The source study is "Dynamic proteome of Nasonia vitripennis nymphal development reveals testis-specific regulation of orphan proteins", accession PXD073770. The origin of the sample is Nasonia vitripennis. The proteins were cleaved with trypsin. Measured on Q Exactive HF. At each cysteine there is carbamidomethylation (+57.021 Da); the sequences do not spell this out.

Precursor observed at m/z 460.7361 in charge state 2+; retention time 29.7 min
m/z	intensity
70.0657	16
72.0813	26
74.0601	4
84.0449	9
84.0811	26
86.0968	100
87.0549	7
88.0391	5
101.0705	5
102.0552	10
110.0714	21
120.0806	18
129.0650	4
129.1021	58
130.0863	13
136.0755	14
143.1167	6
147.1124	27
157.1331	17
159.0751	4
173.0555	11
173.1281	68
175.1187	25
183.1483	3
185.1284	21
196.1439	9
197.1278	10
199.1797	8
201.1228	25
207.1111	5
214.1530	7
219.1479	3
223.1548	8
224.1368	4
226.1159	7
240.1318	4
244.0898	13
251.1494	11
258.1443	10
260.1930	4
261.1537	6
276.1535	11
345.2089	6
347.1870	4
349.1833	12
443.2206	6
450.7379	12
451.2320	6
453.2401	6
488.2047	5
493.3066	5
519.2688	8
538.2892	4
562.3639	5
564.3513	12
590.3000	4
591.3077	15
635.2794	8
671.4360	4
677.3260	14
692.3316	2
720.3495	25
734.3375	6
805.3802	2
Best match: SLEELSSR 65%
Precursor neutral mass: 919.458 Da
Ion assignments: 84.0449 = imm E-H2O; 86.0968 = imm L/I; 102.0552 = imm E; 173.1281 = a2; 175.1187 = y1; 201.1228 = b2; 349.1833 = y3; 591.3077 = y5; 720.3495 = y6